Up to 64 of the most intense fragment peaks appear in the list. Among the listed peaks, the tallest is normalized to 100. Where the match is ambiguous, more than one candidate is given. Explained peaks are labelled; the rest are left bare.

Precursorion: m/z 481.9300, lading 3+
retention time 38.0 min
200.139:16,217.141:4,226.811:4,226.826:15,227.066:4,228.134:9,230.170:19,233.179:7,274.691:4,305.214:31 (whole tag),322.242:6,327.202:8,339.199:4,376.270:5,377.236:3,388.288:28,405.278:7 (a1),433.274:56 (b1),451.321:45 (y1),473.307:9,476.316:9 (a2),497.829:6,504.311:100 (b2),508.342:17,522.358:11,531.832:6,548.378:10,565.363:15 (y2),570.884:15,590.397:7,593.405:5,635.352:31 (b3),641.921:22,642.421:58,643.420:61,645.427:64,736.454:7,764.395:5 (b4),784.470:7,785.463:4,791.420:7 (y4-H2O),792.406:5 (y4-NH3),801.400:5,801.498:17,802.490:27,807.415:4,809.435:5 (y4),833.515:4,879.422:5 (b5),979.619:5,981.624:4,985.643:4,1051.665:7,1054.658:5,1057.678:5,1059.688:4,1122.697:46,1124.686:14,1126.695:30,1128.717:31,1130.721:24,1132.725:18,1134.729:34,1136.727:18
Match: (+304.21)-QAMEDNK(+304.21)
Confidence: 99%
Modifications: a TMTpro tag on the N-terminus and a TMTpro tag on K7
Elemental formula: C48[13C]14H104N12[15N]4O20S
Monoisotopic mass: 1442.7685 Da
Mass error: -0.2 ppm
Bonds covered: 6 of 6
Order taken from the database: none

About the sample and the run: The digesting enzyme was trypsin. Acquisition instrument: Orbitrap Fusion Lumos.